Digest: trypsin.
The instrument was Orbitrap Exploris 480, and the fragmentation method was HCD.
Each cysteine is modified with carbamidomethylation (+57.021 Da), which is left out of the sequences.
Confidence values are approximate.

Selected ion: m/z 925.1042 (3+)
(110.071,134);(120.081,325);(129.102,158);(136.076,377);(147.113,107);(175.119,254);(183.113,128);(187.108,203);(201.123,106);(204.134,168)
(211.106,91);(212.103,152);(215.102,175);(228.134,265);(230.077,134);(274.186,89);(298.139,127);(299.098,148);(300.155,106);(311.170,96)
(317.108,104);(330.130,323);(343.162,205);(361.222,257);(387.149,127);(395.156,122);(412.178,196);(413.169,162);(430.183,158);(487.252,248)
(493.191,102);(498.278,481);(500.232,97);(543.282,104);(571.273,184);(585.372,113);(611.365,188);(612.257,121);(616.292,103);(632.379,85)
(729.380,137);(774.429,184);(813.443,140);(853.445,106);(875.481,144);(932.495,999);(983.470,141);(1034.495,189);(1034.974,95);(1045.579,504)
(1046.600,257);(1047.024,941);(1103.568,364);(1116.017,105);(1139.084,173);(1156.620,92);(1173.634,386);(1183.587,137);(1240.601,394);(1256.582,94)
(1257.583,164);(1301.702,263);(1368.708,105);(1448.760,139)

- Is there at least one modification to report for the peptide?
  No, none.

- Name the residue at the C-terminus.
  Arginine, symbol R.

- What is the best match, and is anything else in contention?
  LNDSLYNEDCTFQQLGTYIHSVR [confident]

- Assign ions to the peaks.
  932.495 -> y8, 1045.579 -> y9, 498.278 -> y4, 1173.634 -> y10, 136.076 -> immonium Y, 120.081 -> immonium F, 228.134 -> b2, 1301.702 -> y11, 361.222 -> y3, 175.119 -> y1, 343.162 -> b3, 187.108 -> SV internal, 412.178 -> b4-H2O, 1034.495 -> y17++, 611.365 -> y5, 774.429 -> y6, 413.169 -> b4-NH3, 299.098 -> NDS-H2O internal, 875.481 -> y7, 1448.760 -> y12, 110.071 -> immonium H, 230.077 -> ND internal, 183.113 -> SL-H2O internal, 201.123 -> SL internal, 1116.017 -> y18++, 543.282 -> b5, 317.108 -> NDS internal, 1156.620 -> y10-NH3, 211.106 -> b2-NH3, 274.186 -> y2

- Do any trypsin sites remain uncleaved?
  No missed sites.

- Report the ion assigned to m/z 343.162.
  The peak at m/z 343.162 is b3: the first 3 residues (LND), charge 1+.